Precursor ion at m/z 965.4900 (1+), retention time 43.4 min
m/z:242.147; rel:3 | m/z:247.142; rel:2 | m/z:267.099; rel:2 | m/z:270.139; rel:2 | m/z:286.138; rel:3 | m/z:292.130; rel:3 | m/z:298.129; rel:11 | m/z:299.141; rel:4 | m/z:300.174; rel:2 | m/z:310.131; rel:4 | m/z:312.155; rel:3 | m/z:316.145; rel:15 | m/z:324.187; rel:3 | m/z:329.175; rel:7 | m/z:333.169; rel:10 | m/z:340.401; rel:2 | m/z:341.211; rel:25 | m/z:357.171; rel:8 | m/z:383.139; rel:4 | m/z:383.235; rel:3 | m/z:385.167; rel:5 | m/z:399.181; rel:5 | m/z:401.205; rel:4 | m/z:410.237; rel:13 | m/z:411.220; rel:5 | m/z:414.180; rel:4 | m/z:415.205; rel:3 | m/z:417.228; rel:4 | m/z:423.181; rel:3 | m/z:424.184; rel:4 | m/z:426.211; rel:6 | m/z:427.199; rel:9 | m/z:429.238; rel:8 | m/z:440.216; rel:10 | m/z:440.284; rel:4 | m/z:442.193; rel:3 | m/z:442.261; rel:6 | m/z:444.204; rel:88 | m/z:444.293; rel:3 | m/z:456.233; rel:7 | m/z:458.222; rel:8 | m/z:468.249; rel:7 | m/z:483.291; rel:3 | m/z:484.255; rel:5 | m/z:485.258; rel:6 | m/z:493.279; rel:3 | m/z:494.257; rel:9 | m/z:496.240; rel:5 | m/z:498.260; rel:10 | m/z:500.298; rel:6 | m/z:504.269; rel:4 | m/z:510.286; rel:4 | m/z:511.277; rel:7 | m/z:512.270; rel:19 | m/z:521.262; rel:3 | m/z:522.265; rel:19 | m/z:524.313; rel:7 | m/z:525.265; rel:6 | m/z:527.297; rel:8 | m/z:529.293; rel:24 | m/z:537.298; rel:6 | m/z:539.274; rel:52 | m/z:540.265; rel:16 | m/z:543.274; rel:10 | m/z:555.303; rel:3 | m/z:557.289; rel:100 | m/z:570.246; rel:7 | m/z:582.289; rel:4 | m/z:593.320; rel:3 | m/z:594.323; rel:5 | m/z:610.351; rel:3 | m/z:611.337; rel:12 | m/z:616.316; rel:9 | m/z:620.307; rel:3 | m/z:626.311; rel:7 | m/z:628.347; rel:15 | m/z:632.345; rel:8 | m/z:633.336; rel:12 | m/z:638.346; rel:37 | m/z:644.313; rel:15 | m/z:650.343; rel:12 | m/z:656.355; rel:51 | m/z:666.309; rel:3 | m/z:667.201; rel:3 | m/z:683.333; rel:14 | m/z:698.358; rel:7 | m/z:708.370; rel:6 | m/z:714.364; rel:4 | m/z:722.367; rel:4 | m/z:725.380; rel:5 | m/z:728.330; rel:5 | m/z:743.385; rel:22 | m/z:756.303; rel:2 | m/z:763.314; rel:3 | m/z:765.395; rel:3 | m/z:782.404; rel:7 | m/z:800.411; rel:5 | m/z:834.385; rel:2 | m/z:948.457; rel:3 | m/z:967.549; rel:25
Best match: DTVQLVSGF [99%]
Precursor error: -4.0 ppm; Share of listed intensity explained: 51%; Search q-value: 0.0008; Protein match: Gamma-tubulin complex component 2 (TUBGCP2, Q9BSJ2); Location: 810-818; Taxon: Homo sapiens; Residues whose order the peaks leave open: D1-V3
Peak annotations:
242.15,internal QL
292.13,y3-18
310.13,y3
316.15,b3
329.18,internal TVQ
341.21,internal VQL
440.28,internal VQLV
442.26,internal TVQL
444.20,b4
504.27,y5-18
529.29,a5
539.27,b5-18
540.27,b5-17
557.29,b5
632.35,y6-18
638.35,b6-18
650.34,y6
656.36,b6
725.38,b7-18
743.39,b7
782.40,b8-18
800.41,b8
948.46,parent-17

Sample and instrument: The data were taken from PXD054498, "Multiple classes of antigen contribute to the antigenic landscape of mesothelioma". Derived from Homo sapiens. The sample: material: pleural effusion cells; clinical group: epithelioid malignant pleural mesothelioma; extract: HLA class I peptides (W6/32 immunoprecipitation). The analysis was done without digesting the sample with a protease. Note that the instrument was Bruker Daltonics timsTOF series.